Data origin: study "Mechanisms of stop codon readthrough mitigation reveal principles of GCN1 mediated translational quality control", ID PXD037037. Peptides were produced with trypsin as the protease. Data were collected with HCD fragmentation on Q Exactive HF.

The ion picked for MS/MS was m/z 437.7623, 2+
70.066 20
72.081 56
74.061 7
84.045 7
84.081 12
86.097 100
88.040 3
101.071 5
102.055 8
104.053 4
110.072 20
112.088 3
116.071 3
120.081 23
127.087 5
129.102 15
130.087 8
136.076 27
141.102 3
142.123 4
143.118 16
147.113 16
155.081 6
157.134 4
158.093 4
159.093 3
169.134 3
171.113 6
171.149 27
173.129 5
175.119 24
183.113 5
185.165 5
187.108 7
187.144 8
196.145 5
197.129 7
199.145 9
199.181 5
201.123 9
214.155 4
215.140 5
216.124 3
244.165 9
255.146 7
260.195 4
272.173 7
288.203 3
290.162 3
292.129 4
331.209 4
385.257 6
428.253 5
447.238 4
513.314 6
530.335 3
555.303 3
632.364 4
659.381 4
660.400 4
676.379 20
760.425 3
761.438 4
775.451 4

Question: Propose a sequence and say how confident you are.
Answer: VVYQLPR, probability 99%

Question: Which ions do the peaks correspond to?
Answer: [(70.066, "imm P"), (72.081, "imm V"), (84.045, "imm Q-NH3"), (86.097, "imm L/I"), (101.071, "imm Q"), (112.088, "imm R-NH3"), (136.076, "imm Y"), (158.093, "y1-NH3"), (171.149, "a2"), (175.119, "y1"), (199.145, "b2"), (255.146, "y2-NH3"), (272.173, "y2"), (292.129, "internal YQ"), (385.257, "y3"), (513.314, "y4"), (676.379, "y5"), (775.451, "y6")]

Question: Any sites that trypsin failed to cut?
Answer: There are none.

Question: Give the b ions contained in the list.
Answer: b2.